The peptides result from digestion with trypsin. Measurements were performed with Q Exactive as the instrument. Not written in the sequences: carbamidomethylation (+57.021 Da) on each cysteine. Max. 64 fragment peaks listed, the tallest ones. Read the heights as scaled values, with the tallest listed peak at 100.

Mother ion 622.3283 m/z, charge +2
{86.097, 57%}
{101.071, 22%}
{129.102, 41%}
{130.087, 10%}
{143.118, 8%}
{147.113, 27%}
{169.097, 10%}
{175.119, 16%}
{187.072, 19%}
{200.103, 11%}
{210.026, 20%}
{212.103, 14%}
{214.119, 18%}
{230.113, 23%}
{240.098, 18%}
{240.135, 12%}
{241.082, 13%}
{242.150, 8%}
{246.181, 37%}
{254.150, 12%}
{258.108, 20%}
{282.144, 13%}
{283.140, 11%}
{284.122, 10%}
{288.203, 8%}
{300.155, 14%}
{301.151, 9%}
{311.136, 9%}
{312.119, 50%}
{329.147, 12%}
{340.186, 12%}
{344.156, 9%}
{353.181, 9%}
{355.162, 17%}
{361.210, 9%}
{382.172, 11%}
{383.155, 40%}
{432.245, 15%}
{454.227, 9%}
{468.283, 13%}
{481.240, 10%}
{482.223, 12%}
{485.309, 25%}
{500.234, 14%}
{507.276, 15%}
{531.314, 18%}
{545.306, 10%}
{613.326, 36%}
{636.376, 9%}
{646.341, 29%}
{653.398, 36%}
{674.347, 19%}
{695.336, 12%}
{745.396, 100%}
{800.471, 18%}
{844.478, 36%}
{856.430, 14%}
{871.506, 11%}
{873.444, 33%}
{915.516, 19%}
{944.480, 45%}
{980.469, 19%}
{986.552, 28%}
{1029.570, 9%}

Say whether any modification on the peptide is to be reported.
No, none to report.

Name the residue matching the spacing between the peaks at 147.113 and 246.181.
gap=99.068; residue=valine (V); residue mass=99.068

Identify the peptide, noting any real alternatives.
1) QEAAVVDVADVK (confidence 99%)

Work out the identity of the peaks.
mz,ion
101.071,a1
129.102,y1-H2O
130.087,y1-NH3
147.113,y1
230.113,a2
240.098,b2-H2O
241.082,b2-NH3
242.150,internal-AAV
246.181,y2
258.108,b2
301.151,a3
311.136,b3-H2O
312.119,b3-NH3
329.147,b3
361.210,y3
382.172,b4-H2O
383.155,b4-NH3
432.245,y4
481.240,b5-H2O
482.223,b5-NH3
531.314,y5
613.326,precursor-H2O 2+
646.341,y6
695.336,b7-H2O
844.478,y8
915.516,y9
980.469,b10-H2O
986.552,y10
Likely also present: EGIAQAEQEIR (2+), giving y1 175.119, b2 187.072, y2 288.203, b3 300.155, y4 545.306, y5 674.347, y7 873.444, y8 944.480